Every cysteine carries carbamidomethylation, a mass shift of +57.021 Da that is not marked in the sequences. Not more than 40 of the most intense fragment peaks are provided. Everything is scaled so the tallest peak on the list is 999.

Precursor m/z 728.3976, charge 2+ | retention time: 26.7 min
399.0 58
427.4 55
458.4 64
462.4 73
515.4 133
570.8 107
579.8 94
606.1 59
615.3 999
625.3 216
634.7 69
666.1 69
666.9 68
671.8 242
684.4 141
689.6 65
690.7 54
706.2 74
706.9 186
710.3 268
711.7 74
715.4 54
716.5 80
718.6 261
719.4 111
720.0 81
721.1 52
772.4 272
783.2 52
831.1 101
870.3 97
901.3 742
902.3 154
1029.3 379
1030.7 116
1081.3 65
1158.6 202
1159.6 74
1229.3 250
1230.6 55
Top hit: LIAEKEFYSTVR
ID confidence: firm, 99%
PTMs: none; Matched intensity: 65%; Protein's organism: Trichococcus patagoniensis; Measured neutral mass: 1454.781 Da; Order not shown by the fragments: S9-R12
What each peak is: 427.4 b4, 462.4 y4, 515.4 y8++, 570.8 y9-H2O++, 579.8 y9++, 615.3 y10++, 625.3 y5, 671.8 y11++, 684.4 b6, 772.4 y6, 901.3 y7, 902.3 y7 isotope, 1029.3 y8, 1158.6 y9, 1159.6 y9 isotope, 1229.3 y10

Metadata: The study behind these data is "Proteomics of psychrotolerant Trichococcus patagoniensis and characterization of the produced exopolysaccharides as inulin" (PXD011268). The sample is from Trichococcus patagoniensis. Sample details: strain: DSM 18806T; material: cells; treatment: growth at 30 °C; extract: French press lysate, in-gel tryptic digest; fraction: gel slice a. Peptides were produced with trypsin as the protease. The spectra come from LTQ Orbitrap, and fragmentation was by CID. Low-resolution MS/MS; allow 0.5 m/z on fragment masses.